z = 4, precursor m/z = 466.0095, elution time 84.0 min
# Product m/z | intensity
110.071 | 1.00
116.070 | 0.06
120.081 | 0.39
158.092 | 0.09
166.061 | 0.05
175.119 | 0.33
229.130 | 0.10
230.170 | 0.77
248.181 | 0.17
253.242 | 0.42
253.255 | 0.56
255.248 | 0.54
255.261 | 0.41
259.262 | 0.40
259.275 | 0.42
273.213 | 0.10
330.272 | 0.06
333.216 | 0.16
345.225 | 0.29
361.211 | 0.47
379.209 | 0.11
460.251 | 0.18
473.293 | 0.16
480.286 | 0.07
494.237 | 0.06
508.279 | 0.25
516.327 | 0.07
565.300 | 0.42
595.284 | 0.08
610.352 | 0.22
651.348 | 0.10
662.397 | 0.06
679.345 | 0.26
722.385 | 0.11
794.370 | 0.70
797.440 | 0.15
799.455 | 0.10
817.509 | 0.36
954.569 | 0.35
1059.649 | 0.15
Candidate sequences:
  [TMT6plex]-MFGNDIHK[TMT6plex]DVAR (very strong)
Mods: a TMT 6/10/11-plex tag on the N-terminus and a TMT 6/10/11-plex tag on K8
Chemical formula: C76[13C]8H135N21[15N]2O22S
Share of listed intensity explained: 62%
From protein: Uncharacterized protein (MGAL_10B050023, A0A8B6FTQ7)
Residues: 1-12
Organism: Mytilus galloprovincialis
Labelled peaks:
m/z 175.119: y1
m/z 345.225: y3
m/z 460.251: y4
m/z 817.509: y5
m/z 954.569: y6
m/z 361.211: b1
m/z 508.279: b2
m/z 565.300: b3
m/z 679.345: b4
m/z 794.370: b5
m/z 158.092: y1-NH3
m/z 229.130: y2-NH3
m/z 333.216: a1
m/z 480.286: a2
m/z 651.348: a4
m/z 473.293: int(K[TMT6plex]D)
m/z 610.352: int(HK[TMT6plex]D)
m/z 110.071: immonium H
m/z 120.081: immonium F
m/z 230.170: tag ion

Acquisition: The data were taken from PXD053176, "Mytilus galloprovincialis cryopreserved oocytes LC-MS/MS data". Sampled organism(s): Mytilus galloprovincialis. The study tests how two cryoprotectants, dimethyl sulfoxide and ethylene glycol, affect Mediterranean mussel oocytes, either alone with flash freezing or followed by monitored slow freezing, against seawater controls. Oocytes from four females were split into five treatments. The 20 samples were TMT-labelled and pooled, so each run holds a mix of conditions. Conditions of this sample: material: oocytes; multiplexed conditions: seawater control, DMSO 1.5 M, ethylene glycol 1.5 M, each cryoprotectant with flash freezing or monitored slow freezing; fraction: 6. Protease for the digest: trypsin. What were the spectra measured on? LTQ Orbitrap Elite.